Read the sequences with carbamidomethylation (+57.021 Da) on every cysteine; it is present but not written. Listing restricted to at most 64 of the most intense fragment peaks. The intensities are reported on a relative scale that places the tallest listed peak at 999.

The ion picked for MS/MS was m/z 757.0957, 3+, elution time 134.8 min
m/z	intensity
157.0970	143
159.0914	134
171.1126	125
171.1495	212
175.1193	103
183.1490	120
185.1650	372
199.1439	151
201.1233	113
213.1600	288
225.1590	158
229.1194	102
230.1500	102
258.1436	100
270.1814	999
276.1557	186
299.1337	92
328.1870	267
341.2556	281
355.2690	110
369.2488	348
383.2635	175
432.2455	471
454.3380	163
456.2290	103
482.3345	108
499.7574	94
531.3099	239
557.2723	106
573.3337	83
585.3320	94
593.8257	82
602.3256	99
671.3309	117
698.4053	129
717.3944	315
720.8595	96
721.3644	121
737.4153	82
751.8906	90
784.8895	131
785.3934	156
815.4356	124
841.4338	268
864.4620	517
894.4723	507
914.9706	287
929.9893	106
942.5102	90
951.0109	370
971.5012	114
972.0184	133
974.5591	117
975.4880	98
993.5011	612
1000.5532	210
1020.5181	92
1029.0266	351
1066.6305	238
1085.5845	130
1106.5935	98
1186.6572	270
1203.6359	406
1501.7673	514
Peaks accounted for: b2 157.0970, Imm-W 159.0914, int(GI) 171.1126, int(IV-CO) 185.1650, int(VE-CO) 201.1233, int(IV) 213.1600, int(VE) 229.1194, int(TK) 230.1500, y2-H2O 258.1436, b3 270.1814, y2 276.1557, int(PSN) 299.1337, a4 341.2556, b4 369.2488, int(GIVL) 383.2635, y4 432.2455, a5 454.3380, b5 482.3345, y5 531.3099, b12-H2O²⁺ 573.3337, y10²⁺ 602.3256, y6 717.3944, y14²⁺ 815.4356, y7 864.4620, y16²⁺ 894.4723, y17-NH3²⁺ 942.5102, y17²⁺ 951.0109, y8-H2O 975.4880, y8 993.5011, y18²⁺ 1000.5532, b11 1066.6305, y9 1106.5935, y10 1203.6359, y13 1501.7673
Sequence: VGIVLGTKPSNPLEFWVGVEK (90%)
Modifications: none
Chemical formula: C107H169N25O29
Calculated mass: 2268.2518 Da
Error: +5.9 ppm
From protein: Helicase HerA barrel domain-containing protein (aq_1682, O67593)
Protein positions: 3-23
Taxon: Aquifex aeolicus
Neutral mass: 2268.265 Da

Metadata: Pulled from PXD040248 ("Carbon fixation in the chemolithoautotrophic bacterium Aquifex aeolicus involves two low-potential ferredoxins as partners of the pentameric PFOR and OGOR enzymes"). Organism of origin: Aquifex aeolicus. The sample: strain: VF5; material: cells; medium: SME mineral medium with H2/CO2 and thiosulfate; time: late exponential phase; extract: soluble fraction. The protease here was trypsin. Fragment spectra were generated by HCD and measured on Q Exactive.